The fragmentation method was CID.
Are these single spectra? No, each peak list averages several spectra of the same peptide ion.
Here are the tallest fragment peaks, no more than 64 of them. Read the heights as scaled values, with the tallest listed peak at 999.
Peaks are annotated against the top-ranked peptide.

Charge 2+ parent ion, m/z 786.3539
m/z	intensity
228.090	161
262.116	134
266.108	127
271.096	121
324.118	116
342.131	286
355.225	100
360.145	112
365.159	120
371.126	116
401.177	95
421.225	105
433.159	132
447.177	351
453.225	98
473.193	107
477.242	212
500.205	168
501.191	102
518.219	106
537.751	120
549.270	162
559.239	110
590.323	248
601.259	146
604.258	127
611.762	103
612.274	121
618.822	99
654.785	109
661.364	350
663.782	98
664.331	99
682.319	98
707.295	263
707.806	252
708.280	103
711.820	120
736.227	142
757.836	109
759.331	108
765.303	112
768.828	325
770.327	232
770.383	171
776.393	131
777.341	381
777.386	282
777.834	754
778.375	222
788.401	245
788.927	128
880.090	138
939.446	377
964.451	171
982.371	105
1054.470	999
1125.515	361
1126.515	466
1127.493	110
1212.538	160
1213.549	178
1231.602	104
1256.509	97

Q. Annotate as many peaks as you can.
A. {"y4": 477.242, "y5 +L": 590.323, "y6 +A": 661.364, "y7 +D": 776.393, "y8 +Y": 939.446, "y9 +D": 1054.470, "y10 +A": 1125.515, "y11 +S": 1212.538, "y12^2 +N": 663.782, "y13^2 +S": 707.295, "y14^2 +T": 757.836, "b4": 360.145, "b5 +S": 447.177, "b6 +A": 518.219, "b10": 982.371, "y12-H2O^2": 654.785, "b3-H2O": 228.090, "b4-H2O": 342.131, "b6-H2O": 500.205, "b6-NH3": 501.191, "prec-H2O^2": 777.341, "prec-NH3^2": 777.834, "y13^2 iso1": 707.806, "y10 iso1": 1126.515, "y11 iso1": 1213.549}

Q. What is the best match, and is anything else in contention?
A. GTSNSADYDALGC(+57.02)LK
Assignment confidence: 0.99